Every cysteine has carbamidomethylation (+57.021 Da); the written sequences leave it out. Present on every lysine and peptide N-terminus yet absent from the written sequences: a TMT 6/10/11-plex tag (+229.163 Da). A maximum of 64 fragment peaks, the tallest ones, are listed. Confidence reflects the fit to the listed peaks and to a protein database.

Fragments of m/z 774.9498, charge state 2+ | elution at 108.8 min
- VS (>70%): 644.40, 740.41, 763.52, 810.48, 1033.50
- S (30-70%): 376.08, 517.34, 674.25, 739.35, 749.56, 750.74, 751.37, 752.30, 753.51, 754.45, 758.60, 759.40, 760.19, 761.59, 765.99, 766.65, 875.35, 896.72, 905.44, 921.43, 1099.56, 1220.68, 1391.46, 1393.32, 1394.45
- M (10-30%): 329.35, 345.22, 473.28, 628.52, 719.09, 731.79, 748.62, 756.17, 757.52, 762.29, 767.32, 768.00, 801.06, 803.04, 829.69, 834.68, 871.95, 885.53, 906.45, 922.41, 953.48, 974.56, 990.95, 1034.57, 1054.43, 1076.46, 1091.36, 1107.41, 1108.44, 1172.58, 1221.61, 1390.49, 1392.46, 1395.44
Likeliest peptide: VLSDNYLQVLR [0.98]
Molecular formula: C67[13C]4H118N17[15N]O20
Calculated monoisotopic mass: 1547.8874 Da
Intensity explained: 25%
Bonds covered: 5 of 10
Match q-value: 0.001
Organism: Mus musculus
Measured neutral mass: 1547.885 Da
Residues whose order the peaks leave open: S3-D4, L7-R11
Annotated peaks: {"y5+": 628.52, "y7+": 905.44, "y9+": 1107.41, "y10+": 1220.68, "b1+": 329.35, "b4+": 644.40, "b5+": 758.60, "b6+": 921.43, "b5-H2O+": 740.41, "precursor-H2O++": 765.99, "y7+ M+1": 906.45, "b6+ M+1": 922.41, "y10+ M+1": 1221.61}

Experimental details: The study's record names Homo sapiens and Mus musculus. Recorded for this sample: material: hippocampus; tmt channels: Ubqln2 knockout and wild type littermates mixed; method: TMT10-plex SPS-MS3, Orbitrap Fusion; fraction: 1. The peptides result from digestion with trypsin. Which fragmentation method? CID. The fragment scans are low resolution (about ±0.5 m/z).